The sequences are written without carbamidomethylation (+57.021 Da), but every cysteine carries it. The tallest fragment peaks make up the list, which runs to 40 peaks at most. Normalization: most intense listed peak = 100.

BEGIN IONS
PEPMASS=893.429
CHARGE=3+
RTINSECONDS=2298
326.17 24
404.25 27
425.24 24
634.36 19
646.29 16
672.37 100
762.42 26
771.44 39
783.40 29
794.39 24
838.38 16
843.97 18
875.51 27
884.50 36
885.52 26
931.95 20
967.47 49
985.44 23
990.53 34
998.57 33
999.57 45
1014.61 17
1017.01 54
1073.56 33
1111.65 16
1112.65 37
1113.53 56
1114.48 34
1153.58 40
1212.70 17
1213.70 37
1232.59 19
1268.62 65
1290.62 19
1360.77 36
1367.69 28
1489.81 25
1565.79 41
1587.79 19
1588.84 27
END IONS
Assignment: none found

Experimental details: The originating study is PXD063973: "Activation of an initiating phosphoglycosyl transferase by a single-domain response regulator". Organism of origin: Myxococcus xanthus DK 1622. The sample: strain: DK1622 background; material: cells. Proteolytic enzyme: trypsin. Instrument and fragmentation method: Orbitrap Exploris 480, HCD.